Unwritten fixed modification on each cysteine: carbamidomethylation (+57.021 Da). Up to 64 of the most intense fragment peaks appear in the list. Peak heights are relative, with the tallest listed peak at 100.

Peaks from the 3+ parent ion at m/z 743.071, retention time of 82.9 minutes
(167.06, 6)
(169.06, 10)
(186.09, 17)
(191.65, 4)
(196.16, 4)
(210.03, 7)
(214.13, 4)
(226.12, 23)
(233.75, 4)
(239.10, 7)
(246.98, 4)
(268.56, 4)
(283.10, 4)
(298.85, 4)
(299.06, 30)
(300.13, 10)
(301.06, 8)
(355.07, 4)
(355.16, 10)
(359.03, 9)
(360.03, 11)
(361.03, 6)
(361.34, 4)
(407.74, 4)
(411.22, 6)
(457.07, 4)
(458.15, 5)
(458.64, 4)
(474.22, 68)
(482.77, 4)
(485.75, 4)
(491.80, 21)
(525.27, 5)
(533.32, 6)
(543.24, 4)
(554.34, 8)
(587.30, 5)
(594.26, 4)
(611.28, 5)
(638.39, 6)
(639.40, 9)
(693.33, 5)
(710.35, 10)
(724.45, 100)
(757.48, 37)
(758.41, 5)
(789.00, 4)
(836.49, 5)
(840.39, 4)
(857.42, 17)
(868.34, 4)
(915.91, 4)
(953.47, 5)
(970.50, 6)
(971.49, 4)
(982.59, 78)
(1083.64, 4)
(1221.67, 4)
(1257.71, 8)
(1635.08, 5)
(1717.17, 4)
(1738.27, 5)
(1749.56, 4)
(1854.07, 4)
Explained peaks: 982.59 = y9 | 757.48 = y7 | 491.80 = y9^2 | 857.42 = b8 | 186.09 = b2 | 169.06 = b2-NH3 | 710.35 = b7 | 300.13 = b3 | 1257.71 = y12 | 533.32 = y10-H2O^2 | 970.50 = b9 | 411.22 = int(PDVV) | 953.47 = b9-NH3 | 693.33 = b7-NH3 | 611.28 = b6 | 840.39 = b8-NH3 | 283.10 = b3-NH3 | 594.26 = b6-NH3 | 1083.64 = y10
Match: GQNPDVVFISSTPQPTSVIIK, probability 90%
PTMs: none | Calculated mass: 2226.1896 Da | Explained intensity: 37% | Backbone bonds with an ion: 9 of 20 | Protein match: Branched-chain amino acid ABC transporter,periplasmic amino acid-binding protein (cbdbA897, A0A916KMI2) | Measured neutral mass: 2226.191 Da | Stretches of unproven order: G1-Q2, P4-V6, P13-Q14, P15-K21

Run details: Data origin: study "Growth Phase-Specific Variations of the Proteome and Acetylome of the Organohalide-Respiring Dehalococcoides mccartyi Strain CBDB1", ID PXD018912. Species sampled: Dehalococcoides mccartyi CBDB1. The protease used was trypsin.